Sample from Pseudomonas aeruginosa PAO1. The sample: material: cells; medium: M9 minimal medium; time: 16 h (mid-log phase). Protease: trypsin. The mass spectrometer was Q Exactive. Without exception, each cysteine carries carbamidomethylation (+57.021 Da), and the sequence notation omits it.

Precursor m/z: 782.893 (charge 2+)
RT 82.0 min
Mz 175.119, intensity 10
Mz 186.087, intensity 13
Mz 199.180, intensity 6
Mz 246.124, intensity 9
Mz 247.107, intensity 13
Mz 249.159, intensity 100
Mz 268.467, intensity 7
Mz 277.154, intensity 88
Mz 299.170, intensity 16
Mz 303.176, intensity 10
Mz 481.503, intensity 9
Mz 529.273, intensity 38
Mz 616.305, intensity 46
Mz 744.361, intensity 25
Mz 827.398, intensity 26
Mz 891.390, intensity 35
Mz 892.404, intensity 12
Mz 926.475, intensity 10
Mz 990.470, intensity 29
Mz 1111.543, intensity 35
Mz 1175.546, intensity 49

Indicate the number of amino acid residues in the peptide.
Peptide length = 13 residues.

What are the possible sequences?
YLIGQVM[Oxidation]QSPEQR
Confidence: 99%

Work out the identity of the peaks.
- a2, 249.159
- b2, 277.154
- y10, 1175.546
- y5, 616.305
- y4, 529.273
- y7, 891.390
- y10-CH4SO, 1111.543
- y8, 990.470
- y7-CH4SO, 827.398
- y6, 744.361
- int. IGQ, 299.170
- int. GQ, 186.087
- y2, 303.176
- y1, 175.119